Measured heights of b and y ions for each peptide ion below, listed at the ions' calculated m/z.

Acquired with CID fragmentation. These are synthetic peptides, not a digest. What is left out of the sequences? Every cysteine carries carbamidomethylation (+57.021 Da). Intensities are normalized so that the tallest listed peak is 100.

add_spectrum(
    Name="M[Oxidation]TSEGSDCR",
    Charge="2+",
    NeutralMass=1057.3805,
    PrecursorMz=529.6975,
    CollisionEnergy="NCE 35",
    ions={810.305: (100, "y7"), 594.230: (66, "y5"), 335.150: (61, "y2"), 522.186: (50, "b5"), 249.090: (46, "b2"), 724.245: (45, "b7"), 723.273: (31, "y6"), 465.165: (25, "b4"), 450.177: (23, "y3"), 537.209: (13, "y4"), 175.119: (9, "y1"), 884.276: (9, "b8"), 336.122: (7, "b3"), 911.352: (7, "y8"), 269.108: (4, "y4(2+)"), 362.140: (4, "y6(2+)"), 609.218: (3, "b6")}
)

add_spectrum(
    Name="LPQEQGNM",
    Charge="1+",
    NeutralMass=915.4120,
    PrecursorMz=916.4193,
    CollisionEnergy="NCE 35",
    ions={803.335: (100, "y7"), 596.304: (96, "b5"), 767.368: (94, "b7"), 468.245: (49, "b4"), 653.325: (42, "b6"), 706.282: (25, "y6"), 578.224: (18, "y5"), 339.203: (11, "b3"), 449.181: (11, "y4"), 321.123: (4, "y3")}
)

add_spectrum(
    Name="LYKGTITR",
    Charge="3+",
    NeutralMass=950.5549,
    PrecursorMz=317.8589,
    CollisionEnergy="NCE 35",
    ions={419.743: (100, "y7(2+)"), 276.167: (23, "y2"), 338.211: (20, "y6(2+)"), 389.251: (6, "y3"), 547.320: (6, "y5"), 277.155: (5, "b2"), 282.163: (4, "b5(2+)"), 195.129: (3, "y3(2+)"), 563.319: (3, "b5"), 175.119: (2, "y1"), 274.164: (2, "y5(2+)")}
)

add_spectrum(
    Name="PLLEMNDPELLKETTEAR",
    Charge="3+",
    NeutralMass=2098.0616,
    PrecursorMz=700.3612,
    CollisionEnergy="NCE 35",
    ions={643.851: (100, "y11(2+)"), 944.970: (81, "y16(2+)"), 813.381: (37, "b7"), 888.428: (37, "y15(2+)"), 823.906: (35, "y14(2+)"), 758.386: (32, "y13(2+)"), 1001.512: (18, "y17(2+)"), 927.464: (16, "b16(2+)"), 453.271: (15, "b4"), 577.294: (12, "y5"), 834.432: (10, "y7"), 324.228: (8, "b3"), 706.337: (8, "y6"), 1286.695: (8, "y11"), 211.144: (7, "b2"), 246.156: (7, "y2"), 530.803: (7, "y9(2+)"), 584.311: (7, "b5"), 947.516: (6, "y8"), 417.719: (5, "y7(2+)"), 595.325: (5, "y10(2+)"), 761.895: (5, "b13(2+)"), 1039.476: (5, "b9"), 474.261: (4, "y8(2+)"), 1265.645: (4, "b11"), 476.246: (3, "y4"), 812.419: (3, "b14(2+)"), 862.942: (3, "b15(2+)"), 962.982: (3, "b17(2+)"), 1152.561: (3, "b10"), 375.199: (2, "y3"), 910.434: (2, "b8"), 1060.600: (2, "y9")}
)

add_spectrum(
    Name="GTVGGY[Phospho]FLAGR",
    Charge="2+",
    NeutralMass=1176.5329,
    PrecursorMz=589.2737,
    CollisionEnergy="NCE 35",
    ions={510.239: (100, "y9(2+)"), 920.403: (84, "y8"), 863.381: (33, "y7"), 232.140: (21, "y2"), 946.407: (21, "b9"), 303.178: (20, "y3"), 563.330: (16, "y5"), 560.763: (12, "y10(2+)"), 875.370: (12, "b8"), 460.705: (9, "y8(2+)"), 806.360: (9, "y6"), 416.262: (6, "y4"), 315.166: (5, "b4"), 615.217: (4, "b6"), 1019.471: (4, "y9"), 762.286: (3, "b7"), 1003.428: (3, "b10"), 258.145: (2, "b3"), 372.188: (2, "b5"), 175.119: (1, "y1"), 432.194: (1, "y7(2+)")}
)

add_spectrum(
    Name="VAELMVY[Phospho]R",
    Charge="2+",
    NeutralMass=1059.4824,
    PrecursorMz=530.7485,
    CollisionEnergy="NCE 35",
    ions={648.258: (100, "y4"), 517.217: (77, "y3"), 761.342: (49, "y5"), 418.149: (43, "y2"), 413.239: (41, "b4"), 445.696: (32, "y6(2+)"), 890.384: (32, "y6"), 300.155: (27, "b3"), 544.280: (22, "b5"), 643.348: (21, "b6"), 171.113: (15, "b2"), 481.214: (12, "y7(2+)"), 324.632: (6, "y4(2+)"), 961.421: (6, "y7"), 175.119: (5, "y1"), 886.378: (5, "b7"), 381.174: (1, "y5(2+)")}
)

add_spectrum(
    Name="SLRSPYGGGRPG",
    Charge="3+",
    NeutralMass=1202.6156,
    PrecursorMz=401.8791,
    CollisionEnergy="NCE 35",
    ions={500.258: (100, "y6"), 352.690: (92, "b6(2+)"), 502.257: (38, "y10(2+)"), 250.632: (30, "y6(2+)"), 443.236: (24, "y5"), 271.158: (19, "b5(2+)"), 386.215: (19, "y4"), 380.690: (18, "y8(2+)"), 704.373: (18, "b6"), 173.092: (11, "y2"), 222.122: (11, "y5(2+)"), 444.257: (9, "b4"), 329.193: (8, "y3"), 201.123: (3, "b2"), 663.321: (3, "y7"), 761.394: (3, "b7"), 357.224: (2, "b3"), 424.206: (2, "y9(2+)"), 516.273: (2, "b10(2+)"), 558.799: (2, "y11(2+)")}
)

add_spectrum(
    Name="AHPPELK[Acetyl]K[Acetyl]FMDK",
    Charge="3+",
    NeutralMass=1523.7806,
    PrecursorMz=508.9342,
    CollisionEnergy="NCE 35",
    ions={710.354: (100, "y5"), 658.850: (84, "y10(2+)"), 408.224: (80, "b7(2+)"), 497.276: (74, "y7(2+)"), 493.277: (65, "b8(2+)"), 540.249: (62, "y4"), 632.331: (48, "b10(2+)"), 440.733: (41, "y6(2+)"), 566.811: (29, "b9(2+)"), 689.845: (27, "b11(2+)"), 532.251: (23, "b5"), 262.140: (22, "y2"), 355.681: (21, "y5(2+)"), 393.180: (21, "y3"), 209.103: (18, "b2"), 645.336: (18, "b6"), 880.460: (13, "y6"), 815.441: (11, "b7"), 270.628: (7, "y4(2+)"), 323.171: (4, "b6(2+)"), 985.547: (4, "b8"), 147.113: (3, "y1"), 266.629: (3, "b5(2+)"), 610.323: (3, "y9(2+)"), 561.797: (2, "y8(2+)"), 993.544: (2, "y7"), 306.156: (1, "b3"), 403.209: (1, "b4"), 1132.615: (1, "b9")}
)

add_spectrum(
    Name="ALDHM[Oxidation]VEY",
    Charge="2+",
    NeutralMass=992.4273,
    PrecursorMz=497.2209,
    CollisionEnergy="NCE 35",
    ions={812.361: (100, "b7"), 182.081: (38, "y1"), 406.684: (37, "b7(2+)"), 683.318: (31, "b6"), 292.628: (21, "b5(2+)"), 311.124: (7, "y2"), 809.313: (6, "y6"), 185.128: (2, "b2"), 219.111: (2, "b4(2+)"), 584.250: (2, "b5"), 342.163: (1, "b6(2+)"), 461.702: (1, "y7(2+)")}
)

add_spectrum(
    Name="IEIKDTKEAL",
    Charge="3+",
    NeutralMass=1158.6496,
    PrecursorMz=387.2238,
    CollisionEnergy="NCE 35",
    ions={459.269: (100, "y8(2+)"), 523.790: (45, "y9(2+)"), 514.785: (35, "b9(2+)"), 243.134: (19, "b2"), 402.727: (6, "y7(2+)"), 460.277: (6, "y4"), 132.102: (5, "y1"), 356.218: (5, "b3"), 479.266: (4, "b8(2+)"), 676.351: (4, "y6"), 300.174: (3, "b5(2+)"), 561.324: (3, "y5"), 242.660: (2, "b4(2+)"), 338.679: (2, "y6(2+)"), 350.697: (2, "b6(2+)"), 332.182: (1, "y3")}
)